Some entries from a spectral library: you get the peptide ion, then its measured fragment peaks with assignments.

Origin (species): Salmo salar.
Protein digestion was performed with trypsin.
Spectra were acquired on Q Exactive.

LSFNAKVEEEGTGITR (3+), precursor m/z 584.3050
173.128	16	a2
175.119	17	y1
182.045	12	?
199.180	24	?
207.113	11	?
210.025	11	?
227.176	8	?
235.144	30	?
263.139	14	?
276.167	6	y2
297.156	3	?
323.175	100	?
329.183	5	internal GTGI
335.150	7	?
346.107	7	?
351.170	40	?
359.205	7	?
375.236	6	?
394.688	8	?
421.245	3	?
428.251	3	internal AKVE
438.203	15	?
446.273	22	y4
456.211	5	?
468.243	5	?
476.237	2	?
488.246	8	?
548.277	6	?
557.306	5	?
566.297	7	?
574.333	12	?
593.342	19	?
597.293	10	?
604.341	15	y6
618.309	6	?
651.309	17	?
715.368	11	y7-18
733.383	12	y7
735.383	87	?
760.395	25	?
788.369	18	?
819.521	11	?
823.458	20	?
860.351	2	?
862.430	10	y8
873.475	5	?
904.518	3	?
936.539	3	?
951.439	14	?
973.454	7	y9-18
991.473	21	y9
1002.511	5	?
1024.492	2	?
1072.529	2	y10-18
1088.521	3	?
1090.534	24	y10
1114.487	5	?
1204.583	7	b11
1218.634	3	y11
1290.677	2	?
Certainty: 0.99

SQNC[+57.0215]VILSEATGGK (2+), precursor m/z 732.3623
181.061	19	?
210.025	39	?
216.098	78	b2
235.143	45	?
261.156	37	y3
275.081	29	internal NC[+57.0215]
330.140	23	b3
347.167	14	?
359.201	14	?
362.203	39	y4
374.148	33	internal NC[+57.0215]V
399.164	12	?
433.241	35	y5
453.211	5	?
484.247	6	?
488.242	13	?
498.234	5	?
557.748	4	?
562.283	16	y6
572.215	5	b5-17
649.316	84	y7
652.315	6	?
667.294	4	?
685.295	5	b6-17
694.299	16	?
743.832	11	?
762.400	100	y8
788.375	25	?
875.486	99	y9
933.951	4	?
951.425	23	?
974.551	31	y10
1114.488	14	?
1134.585	22	y11
1243.528	5	?
1248.625	20	y12
1387.592	18	?
Certainty: 0.99

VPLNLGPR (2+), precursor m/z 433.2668
169.133	14	a2
175.119	30	y1
183.149	44	internal PL-28
203.103	24	?
211.144	20	internal PL
231.097	11	?
272.171	4	y2
312.165	7	y3-17
325.186	17	internal PLN
329.193	19	y3
375.220	7	y7-17^2
383.732	43	y7^2
393.223	12	?
416.260	9	?
425.251	5	y4-17
442.277	22	y4
515.328	5	?
522.266	15	?
539.295	9	y5-17
556.320	100	y5
564.242	6	?
567.287	8	?
616.378	6	?
635.350	27	?
663.317	5	?
669.404	81	y6
679.362	6	?
680.369	6	?
742.371	6	?
764.392	5	?
766.458	45	y7
Certainty: 0.99